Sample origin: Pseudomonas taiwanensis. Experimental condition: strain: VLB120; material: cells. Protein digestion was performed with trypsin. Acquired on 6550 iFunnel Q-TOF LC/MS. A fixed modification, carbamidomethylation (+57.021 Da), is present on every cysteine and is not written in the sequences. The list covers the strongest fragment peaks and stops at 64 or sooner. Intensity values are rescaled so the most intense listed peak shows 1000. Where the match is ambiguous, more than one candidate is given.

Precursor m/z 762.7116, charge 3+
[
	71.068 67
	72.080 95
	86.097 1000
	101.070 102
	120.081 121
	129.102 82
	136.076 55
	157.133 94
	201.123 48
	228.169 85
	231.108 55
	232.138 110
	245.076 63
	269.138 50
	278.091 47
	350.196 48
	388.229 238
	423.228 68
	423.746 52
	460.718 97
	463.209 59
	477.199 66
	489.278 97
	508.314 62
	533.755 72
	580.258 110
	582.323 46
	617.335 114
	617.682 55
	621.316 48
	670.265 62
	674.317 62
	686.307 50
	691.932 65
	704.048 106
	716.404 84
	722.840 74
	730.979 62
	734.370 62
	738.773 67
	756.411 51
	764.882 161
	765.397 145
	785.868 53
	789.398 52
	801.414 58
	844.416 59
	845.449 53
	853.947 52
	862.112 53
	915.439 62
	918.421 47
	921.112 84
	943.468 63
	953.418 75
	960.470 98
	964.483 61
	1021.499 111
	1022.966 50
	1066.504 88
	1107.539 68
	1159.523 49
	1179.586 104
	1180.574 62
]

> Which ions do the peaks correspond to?
y2 +GR: 232.138
y4 +GV: 388.229
y5 +T: 489.278
y6 +Q: 617.335
y7 +V: 716.404
y8 +E: 845.449
y8²⁺: 423.228
y9 +D: 960.470
y10 +F: 1107.539
b8: 953.418
b9 +L: 1066.504
b9²⁺: 533.755
b10 +I: 1179.586
b13²⁺ +FDE: 785.868
y7-NH3²⁺: 350.196
DE internal: 245.076
Imm-V: 72.080
Imm-L/I: 86.097
Imm-Q: 101.070
Imm-F: 120.081

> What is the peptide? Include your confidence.
LCDEHNALLIFDEVQTGVGR (confidence 99%)